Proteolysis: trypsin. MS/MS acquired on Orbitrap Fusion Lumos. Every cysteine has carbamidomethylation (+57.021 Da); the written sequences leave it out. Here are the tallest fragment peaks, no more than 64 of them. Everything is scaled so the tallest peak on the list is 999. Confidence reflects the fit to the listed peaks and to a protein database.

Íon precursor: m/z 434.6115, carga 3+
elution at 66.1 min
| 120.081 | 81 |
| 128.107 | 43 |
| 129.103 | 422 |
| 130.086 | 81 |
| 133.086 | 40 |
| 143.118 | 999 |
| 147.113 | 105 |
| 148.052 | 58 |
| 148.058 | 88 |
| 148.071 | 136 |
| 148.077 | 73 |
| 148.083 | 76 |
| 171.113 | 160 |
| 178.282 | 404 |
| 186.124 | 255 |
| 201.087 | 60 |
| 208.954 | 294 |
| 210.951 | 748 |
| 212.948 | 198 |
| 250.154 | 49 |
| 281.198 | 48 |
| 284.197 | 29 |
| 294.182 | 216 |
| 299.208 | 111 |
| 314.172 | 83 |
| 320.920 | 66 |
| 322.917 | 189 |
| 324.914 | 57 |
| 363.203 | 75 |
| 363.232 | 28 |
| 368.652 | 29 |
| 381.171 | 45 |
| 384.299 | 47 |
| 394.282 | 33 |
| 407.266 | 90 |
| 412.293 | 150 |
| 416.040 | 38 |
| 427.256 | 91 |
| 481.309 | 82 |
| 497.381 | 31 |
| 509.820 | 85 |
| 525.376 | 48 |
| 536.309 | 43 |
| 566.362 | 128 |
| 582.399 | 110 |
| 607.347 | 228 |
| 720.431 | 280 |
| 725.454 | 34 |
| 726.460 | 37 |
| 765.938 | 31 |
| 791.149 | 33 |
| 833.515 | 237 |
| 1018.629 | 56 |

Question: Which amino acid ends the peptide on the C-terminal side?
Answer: K, that is, lysine.

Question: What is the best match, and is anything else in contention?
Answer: GILGKIIAEIFK, probability 0.99

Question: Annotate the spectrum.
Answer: y1 (147.113), y2 (294.182), y3 (407.266), y4 (536.309), y5 (607.347), y6 (720.431), y7 (833.515), y8^2 (481.309), y9 (1018.629), y9^2 (509.820), y10^2 (566.362), b2 (171.113), b3 (284.197), b6 (582.399), y1-H2O (129.103), y1-NH3 (130.086), a2 (143.118), int(GK) (186.124), int(AE) (201.087), int(LGK) (299.208), int(IAE) (314.172), int(ILGK) (412.293), int(IIAE) (427.256), Imm-F (120.081)

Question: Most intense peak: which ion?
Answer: It is a2 at m/z 143.118: the first 2 residues (GI), charge 1+, minus CO.